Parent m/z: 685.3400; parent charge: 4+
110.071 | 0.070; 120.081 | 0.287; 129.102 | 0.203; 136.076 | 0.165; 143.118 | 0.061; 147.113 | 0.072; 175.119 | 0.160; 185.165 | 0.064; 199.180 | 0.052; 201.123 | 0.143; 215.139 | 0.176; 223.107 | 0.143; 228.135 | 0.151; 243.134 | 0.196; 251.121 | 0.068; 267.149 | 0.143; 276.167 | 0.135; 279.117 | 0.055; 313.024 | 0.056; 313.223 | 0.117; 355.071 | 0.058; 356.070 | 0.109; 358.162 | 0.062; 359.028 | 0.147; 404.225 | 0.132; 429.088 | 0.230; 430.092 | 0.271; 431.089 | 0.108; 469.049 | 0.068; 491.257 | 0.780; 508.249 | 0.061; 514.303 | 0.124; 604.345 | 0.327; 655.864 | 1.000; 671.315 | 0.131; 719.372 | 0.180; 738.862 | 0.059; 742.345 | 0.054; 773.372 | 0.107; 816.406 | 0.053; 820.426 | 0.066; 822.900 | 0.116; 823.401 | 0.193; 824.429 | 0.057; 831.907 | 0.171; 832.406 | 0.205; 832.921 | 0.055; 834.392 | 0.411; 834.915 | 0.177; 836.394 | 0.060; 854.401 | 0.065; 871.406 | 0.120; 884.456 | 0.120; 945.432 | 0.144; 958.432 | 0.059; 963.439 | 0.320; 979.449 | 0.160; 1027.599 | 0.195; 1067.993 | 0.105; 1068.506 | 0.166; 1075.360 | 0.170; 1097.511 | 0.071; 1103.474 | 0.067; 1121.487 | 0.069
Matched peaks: 175.119 -> y1+ +R, 276.167 -> y2+ +T, 404.225 -> y3+ +Q, 491.257 -> y4+ +S, 604.345 -> y5+ +L, 719.372 -> y6+ +D, 834.392 -> y7+ +D, 963.439 -> y8+ +E, 243.134 -> b2+ +LE, 508.249 -> b4+ +HQ, 671.315 -> b5+ +Y, 742.345 -> b6+ +A, 871.406 -> b7+ +Q[Deamidated], 958.432 -> b8+ +S, 1121.487 -> b9+ +Y, 738.862 -> b12++ +KQV, 831.907 -> b14++ +SV, 1067.993 -> b18++, 945.432 -> y8-H2O+, 1103.474 -> b9-H2O+, 773.372 -> b13-H2O++, 822.900 -> b14-H2O++, 823.401 -> b14-NH3++, 215.139 -> a2+, 201.123 -> int. LS, 228.135 -> int. QV, 358.162 -> int. LED, 110.071 -> imm(H), 136.076 -> imm(Y), 832.406 -> b14++ 13C
Candidate: LEHQYAQ[Deamidated]SYKQVSVLEDDLSQTR
Confidence: 98%
Modified residues: deamidation on Q7
Formula: C118H184N32O43
Monoisotopic mass: 2737.3195 Da
Error: +4.2 ppm
Intensity explained: 51%
Cleavages seen: 17 of 22
Source protein: Nuclear distribution protein nudE-like 1 (NDEL1, Q9GZM8)
Location: 83-105
Taxon: Homo sapiens
Neutral mass: 2737.331 Da
Order taken from the database: L1-E2, H3-Q4, K10-V12, S13-V14

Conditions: The analysed material came from Homo sapiens. The digest was prepared with trypsin. Fragment ions were generated by HCD.